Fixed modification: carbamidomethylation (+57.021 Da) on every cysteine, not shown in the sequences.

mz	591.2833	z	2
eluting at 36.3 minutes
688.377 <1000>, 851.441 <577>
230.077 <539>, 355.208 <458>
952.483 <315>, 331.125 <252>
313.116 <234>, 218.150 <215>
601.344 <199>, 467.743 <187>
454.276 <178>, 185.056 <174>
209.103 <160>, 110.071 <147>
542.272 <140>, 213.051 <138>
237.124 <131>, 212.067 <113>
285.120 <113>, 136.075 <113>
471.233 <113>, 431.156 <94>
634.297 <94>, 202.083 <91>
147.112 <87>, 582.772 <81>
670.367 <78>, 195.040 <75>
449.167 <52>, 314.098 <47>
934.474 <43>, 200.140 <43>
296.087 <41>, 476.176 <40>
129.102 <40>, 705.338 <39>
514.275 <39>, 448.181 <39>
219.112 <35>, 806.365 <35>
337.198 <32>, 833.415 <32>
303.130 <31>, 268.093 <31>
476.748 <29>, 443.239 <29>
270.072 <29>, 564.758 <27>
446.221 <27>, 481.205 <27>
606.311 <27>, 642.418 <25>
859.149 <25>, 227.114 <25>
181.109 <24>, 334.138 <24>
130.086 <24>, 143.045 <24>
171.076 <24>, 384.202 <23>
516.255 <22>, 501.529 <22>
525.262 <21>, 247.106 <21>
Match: DNTYSFVHAK
Est. probability: 0.99
Mods: none
Mass error: +0.6 ppm
Explained intensity: 78%
Cleavages seen: 8 of 9
Protein match: SEC14-like protein 3 (SEC14L3, Q9UDX4)
Position in protein: 366-375
Organism: Homo sapiens
Precursor neutral mass: 1180.552 Da
Fragment ions: 110.071 imm H | 129.102 y1-H2O | 130.086 y1-NH3 | 136.075 imm Y | 147.112 y1 | 181.109 internal HA-CO | 200.140 y2-H2O | 202.083 a2 | 209.103 internal HA | 212.067 b2-H2O | 213.051 b2-NH3 | 218.150 y2 | 230.077 b2 | 303.130 a3 | 313.116 b3-H2O | 314.098 b3-NH3 | 331.125 b3 | 337.198 y3-H2O | 355.208 y3 | 384.202 internal FVH | 454.276 y4 | 467.743 y8-H2O++ | 471.233 internal SFVH | 476.176 b4-H2O | 476.748 y8++ | 582.772 parent-NH3++ | 601.344 y5 | 670.367 y6-H2O | 688.377 y6 | 851.441 y7 | 934.474 y8-H2O | 952.483 y8

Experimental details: The material is from Homo sapiens. These are HCD spectra.